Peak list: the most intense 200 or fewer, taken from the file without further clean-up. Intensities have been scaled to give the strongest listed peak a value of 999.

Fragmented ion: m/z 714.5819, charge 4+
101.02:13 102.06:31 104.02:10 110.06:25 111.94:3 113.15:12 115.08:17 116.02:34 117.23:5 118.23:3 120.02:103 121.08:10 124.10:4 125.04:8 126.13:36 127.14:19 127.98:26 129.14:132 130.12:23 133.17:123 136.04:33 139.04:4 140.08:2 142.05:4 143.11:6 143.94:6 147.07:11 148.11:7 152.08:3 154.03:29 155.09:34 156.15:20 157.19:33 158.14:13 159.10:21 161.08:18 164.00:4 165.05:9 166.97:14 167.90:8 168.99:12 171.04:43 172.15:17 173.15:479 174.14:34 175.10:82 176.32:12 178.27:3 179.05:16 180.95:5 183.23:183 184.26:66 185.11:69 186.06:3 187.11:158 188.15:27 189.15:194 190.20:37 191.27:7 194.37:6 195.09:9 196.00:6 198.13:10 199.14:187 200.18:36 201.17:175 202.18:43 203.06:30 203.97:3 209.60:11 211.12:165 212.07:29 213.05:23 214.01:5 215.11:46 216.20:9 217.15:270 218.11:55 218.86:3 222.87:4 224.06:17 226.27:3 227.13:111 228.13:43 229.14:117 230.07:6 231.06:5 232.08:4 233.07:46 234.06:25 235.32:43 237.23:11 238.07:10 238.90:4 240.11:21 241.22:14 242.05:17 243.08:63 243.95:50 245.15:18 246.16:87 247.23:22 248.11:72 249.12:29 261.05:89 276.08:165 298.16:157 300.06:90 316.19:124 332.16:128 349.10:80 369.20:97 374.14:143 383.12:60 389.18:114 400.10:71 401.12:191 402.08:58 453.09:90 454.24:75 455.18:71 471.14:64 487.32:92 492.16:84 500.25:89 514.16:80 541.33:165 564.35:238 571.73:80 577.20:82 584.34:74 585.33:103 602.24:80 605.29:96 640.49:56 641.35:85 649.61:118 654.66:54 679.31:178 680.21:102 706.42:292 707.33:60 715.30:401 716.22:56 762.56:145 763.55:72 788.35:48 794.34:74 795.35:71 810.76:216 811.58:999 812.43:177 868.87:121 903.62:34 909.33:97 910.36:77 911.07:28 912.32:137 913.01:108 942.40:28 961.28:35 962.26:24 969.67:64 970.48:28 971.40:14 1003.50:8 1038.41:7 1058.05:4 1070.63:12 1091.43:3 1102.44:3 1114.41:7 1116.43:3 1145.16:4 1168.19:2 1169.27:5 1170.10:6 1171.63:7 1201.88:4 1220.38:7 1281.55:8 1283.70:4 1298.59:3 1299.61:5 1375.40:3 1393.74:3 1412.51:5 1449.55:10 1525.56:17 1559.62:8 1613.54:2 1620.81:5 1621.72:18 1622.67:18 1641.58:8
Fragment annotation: 175.10 (y1 +R), 564.35 (y4 +FKN), 679.31 (y5 +D), 794.34 (y6 +D), 909.33 (y7 +D), 649.61 (y10^2+ +EMK), 762.56 (y12^2+ +LL), 810.76 (y13^2+ +P), 541.33 (y13^3+), 868.87 (y14^2+ +D), 912.32 (y15^2+ +S), 969.67 (y16^2+ +D), 217.15 (b2 +SE), 332.16 (b3 +D), 492.16 (b4 +C(cam)), 605.29 (b5 +I), 157.19 (y1-18), 199.14 (b2-18), 189.15 (a2), 577.20 (a5), 120.02 (F immonium), 680.21 (y5 13C)
Ranking:
1. SEDC(cam)ILSLDSDPLLEMKDDDFKNR - 99%
PTMs: carbamidomethylation on C4
Theoretical neutral mass: 2854.3001 Da
Share of listed intensity explained: 25%
Bonds covered: 15 of 23
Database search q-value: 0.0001
Precursor neutral mass: 2854.298 Da
Order not shown by the fragments: S1-E2, L6-L8, E15-K17, F21-N23

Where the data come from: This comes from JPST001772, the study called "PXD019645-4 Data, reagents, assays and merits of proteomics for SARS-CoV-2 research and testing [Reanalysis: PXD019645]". The enzyme used for digestion was trypsin. For these measurements the instrument was Orbitrap Fusion Lumos. MS2 resolution: low (0.5 m/z tolerance).